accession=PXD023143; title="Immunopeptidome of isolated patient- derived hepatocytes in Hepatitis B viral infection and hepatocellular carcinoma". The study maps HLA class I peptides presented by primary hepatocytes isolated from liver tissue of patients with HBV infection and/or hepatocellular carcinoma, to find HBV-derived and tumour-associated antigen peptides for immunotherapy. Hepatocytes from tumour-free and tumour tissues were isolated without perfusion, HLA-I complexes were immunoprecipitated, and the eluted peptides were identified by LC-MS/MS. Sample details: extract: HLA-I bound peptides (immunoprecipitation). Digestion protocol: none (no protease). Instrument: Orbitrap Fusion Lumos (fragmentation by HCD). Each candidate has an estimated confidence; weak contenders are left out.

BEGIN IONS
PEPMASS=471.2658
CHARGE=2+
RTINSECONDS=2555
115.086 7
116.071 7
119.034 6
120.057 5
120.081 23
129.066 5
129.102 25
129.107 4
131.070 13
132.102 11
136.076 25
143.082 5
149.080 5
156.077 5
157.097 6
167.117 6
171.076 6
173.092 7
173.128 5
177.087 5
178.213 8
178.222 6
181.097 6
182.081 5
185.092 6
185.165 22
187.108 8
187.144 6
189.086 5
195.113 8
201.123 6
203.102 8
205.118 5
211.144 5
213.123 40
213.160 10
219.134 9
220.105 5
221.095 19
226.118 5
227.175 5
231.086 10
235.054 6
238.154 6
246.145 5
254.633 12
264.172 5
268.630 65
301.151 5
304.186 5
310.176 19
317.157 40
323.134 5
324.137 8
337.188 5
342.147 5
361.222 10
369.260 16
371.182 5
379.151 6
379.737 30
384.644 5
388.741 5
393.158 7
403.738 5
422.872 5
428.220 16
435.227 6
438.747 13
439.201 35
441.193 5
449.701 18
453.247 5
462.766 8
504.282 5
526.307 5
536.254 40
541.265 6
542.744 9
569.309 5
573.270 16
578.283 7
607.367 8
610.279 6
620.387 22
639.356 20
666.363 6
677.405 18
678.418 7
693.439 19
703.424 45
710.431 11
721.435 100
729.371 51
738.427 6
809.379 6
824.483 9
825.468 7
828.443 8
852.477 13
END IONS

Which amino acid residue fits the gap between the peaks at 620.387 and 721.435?
gap=101.048; residue=threonine (T); residue mass=101.048

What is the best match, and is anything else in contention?
LVRPPGTMA (0.99)

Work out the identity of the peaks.
185.165 a2 | 213.160 b2 | 221.095 y2 | 361.222 b7²⁺ | 369.260 b3 | 573.270 y6 | 620.387 b6 | 693.439 a7 | 703.424 b7-H2O | 721.435 b7 | 729.371 y7 | 824.483 a8 | 828.443 y8 | 852.477 b8

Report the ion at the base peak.
The signal at m/z 721.435 is annotated b7: the first 7 residues (LVRPPGT), charge 1+.

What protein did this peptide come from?
Cadherin-related family member 5 (CDHR5, Q9HBB8), residues 17 to 25.